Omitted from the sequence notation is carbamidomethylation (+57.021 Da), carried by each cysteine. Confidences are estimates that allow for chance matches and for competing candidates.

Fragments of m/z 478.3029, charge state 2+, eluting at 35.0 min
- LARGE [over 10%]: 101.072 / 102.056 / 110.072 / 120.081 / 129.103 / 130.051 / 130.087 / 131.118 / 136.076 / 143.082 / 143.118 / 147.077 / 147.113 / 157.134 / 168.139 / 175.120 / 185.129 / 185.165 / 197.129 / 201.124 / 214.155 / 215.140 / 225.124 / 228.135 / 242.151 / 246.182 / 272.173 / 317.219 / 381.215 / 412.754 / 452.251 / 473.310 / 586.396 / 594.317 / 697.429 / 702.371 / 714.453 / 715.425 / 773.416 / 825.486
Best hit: LQQIGVAVK
Chance of being right: 99%
Alternative assignments: nothing close
Precursor error: +5.3 ppm
Share of listed intensity explained: 44%
Backbone bonds with an ion: 6 of 8
Neutral mass: 954.591 Da
Specificity: one end was not made by the enzyme
Residues whose order the peaks leave open: L1-Q2, G5-V6
Peak labels: y1 at 147.113 | y2 at 246.182 | y3 at 317.219 | y5 at 473.310 | y6 at 586.396 | y7 at 714.453 | b2 at 242.151 | y1-H2O at 129.103 | y1-NH3 at 130.087 | y7-NH3 at 697.429 | y8-NH3 at 825.486 | b2-NH3 at 225.124 | a2 at 214.155 | int GVA at 228.135 | imm. Q at 101.072

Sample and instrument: The digest was prepared with trypsin. Data were collected with HCD fragmentation on Q Exactive.